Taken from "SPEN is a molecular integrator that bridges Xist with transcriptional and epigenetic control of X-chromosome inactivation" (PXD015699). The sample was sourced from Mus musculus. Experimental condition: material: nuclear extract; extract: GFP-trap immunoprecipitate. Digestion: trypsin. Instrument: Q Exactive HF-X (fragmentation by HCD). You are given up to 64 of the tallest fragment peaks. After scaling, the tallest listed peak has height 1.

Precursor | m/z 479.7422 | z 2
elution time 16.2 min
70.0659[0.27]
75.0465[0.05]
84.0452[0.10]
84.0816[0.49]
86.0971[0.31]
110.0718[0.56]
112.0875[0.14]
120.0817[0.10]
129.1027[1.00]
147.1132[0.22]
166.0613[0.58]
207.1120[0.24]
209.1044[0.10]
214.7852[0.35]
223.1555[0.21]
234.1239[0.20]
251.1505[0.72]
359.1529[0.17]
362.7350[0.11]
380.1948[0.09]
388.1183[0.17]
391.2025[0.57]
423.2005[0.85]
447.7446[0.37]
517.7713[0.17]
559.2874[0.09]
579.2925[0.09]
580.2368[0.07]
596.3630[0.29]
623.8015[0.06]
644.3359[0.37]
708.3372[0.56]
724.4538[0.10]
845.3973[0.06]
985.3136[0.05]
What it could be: {"IHEERM[Oxidation]K": 0.98}
Mods: oxidation on M6 | Calculated monoisotopic mass: 957.4702 Da | Intensity explained: 68%
Assignments:
immonium E-H2O: 84.05
immonium K-NH3: 84.08
immonium L/I: 86.10
immonium H: 110.07
immonium R-NH3: 112.09
y1-H2O: 129.10
y1: 147.11
a2: 223.16
b2: 251.15
b3: 380.19
y6-CH4SO 2+: 391.20
y6 2+: 423.20
prec-CH4SO 2+: 447.74
y4: 579.29
y5-CH4SO: 644.34
y5: 708.34
y6: 845.40